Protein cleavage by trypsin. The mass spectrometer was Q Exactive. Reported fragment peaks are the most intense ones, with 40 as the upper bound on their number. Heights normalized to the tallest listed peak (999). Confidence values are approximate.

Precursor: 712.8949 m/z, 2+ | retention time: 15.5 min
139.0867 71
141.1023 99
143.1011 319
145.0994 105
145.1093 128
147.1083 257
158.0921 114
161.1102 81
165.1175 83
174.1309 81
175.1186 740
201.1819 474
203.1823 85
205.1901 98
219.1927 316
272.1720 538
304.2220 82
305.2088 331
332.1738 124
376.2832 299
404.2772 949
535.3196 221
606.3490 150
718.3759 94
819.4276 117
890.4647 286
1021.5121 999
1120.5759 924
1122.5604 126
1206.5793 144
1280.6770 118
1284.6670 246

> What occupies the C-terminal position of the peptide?
It is arginine (R).

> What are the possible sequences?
{"(+304.21)-VMATTGGTNLR": "98%"}

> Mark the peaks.
158.0921: y1-NH3; 175.1186: y1; 305.2088: intact tag; 376.2832: a1; 404.2772: b1; 535.3196: b2; 606.3490: b3; 718.3759: y7; 819.4276: y8; 890.4647: y9; 1021.5121: y10; 1120.5759: b9-NH3

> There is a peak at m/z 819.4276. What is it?
The annotation at m/z 819.4276 is y8, which stands for the last 8 residues (TTGGTNLR), charge 1+.

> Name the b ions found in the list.
b1, b2 and b3.

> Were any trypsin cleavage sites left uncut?
No missed sites.